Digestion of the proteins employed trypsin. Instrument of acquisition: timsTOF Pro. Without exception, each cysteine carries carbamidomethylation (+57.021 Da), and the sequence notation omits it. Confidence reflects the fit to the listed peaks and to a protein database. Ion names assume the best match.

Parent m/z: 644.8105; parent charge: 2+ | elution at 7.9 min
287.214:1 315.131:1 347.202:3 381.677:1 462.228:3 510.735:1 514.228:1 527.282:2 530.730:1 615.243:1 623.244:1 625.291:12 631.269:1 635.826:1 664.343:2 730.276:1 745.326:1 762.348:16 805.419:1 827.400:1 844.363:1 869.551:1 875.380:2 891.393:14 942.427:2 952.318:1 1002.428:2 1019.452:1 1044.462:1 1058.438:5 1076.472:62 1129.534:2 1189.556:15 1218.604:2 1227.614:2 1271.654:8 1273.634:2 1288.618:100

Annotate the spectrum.
315.131 = int GQE, 347.202 = y3, 381.677 = y6 2+, 462.228 = y4, 527.282 = b5, 625.291 = y5, 664.343 = b6, 745.326 = y6-NH3, 762.348 = y6, 827.400 = b7, 891.393 = y7, 942.427 = b8, 1002.428 = y8-NH3, 1019.452 = y8, 1076.472 = y9, 1189.556 = y10, 1288.618 = p

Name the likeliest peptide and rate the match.
VIGQEHYDTAR
How sure: 99%
Could also be: none in contention

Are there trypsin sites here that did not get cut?
There are none.

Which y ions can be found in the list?
y3, y4, y5, y6, y7, y8, y9 and y10.

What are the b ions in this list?
b5, b6, b7 and b8.